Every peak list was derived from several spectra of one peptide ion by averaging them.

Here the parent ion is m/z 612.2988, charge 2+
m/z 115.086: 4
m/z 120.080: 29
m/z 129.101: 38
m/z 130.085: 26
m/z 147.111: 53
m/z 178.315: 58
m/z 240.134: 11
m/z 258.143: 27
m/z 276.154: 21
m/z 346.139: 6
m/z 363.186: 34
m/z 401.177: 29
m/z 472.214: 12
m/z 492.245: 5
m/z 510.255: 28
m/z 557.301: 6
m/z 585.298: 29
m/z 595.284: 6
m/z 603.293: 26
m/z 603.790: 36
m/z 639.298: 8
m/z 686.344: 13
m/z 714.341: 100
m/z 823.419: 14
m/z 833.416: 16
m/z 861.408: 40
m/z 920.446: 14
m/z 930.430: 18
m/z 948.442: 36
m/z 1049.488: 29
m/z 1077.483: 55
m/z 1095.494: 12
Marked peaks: 147.111 = y1, 276.154 = y2, 363.186 = y3, 510.255 = y4, 639.298 = y5, 823.419 = y7, 401.177 = b3, 472.214 = b4, 585.298 = b5, 714.341 = b6, 861.408 = b7, 948.442 = b8, 1077.483 = b9, 129.101 = y1-H2O, 130.085 = y1-NH3, 258.143 = y2-H2O, 492.245 = y4-H2O, 930.430 = b8-H2O, 557.301 = a5, 686.344 = a6, 833.416 = a7, 920.446 = a8, 1049.488 = a9, 603.293 = parent-H2O++, 603.790 = parent-NH3++, 120.080 = immonium F
Proposed peptide: REDALEFSEK
Conf.: 99%
Modifications: none | Formula: C52H82N14O20 | Calculated mass: 1222.5830 Da | Share of listed intensity explained: 89% | Backbone bonds with an ion: 7 of 9 | Protein's organism: Escherichia coli | Order not shown by the fragments: R1-D3

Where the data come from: Taxon: Escherichia coli. Fragmentation was done with HCD.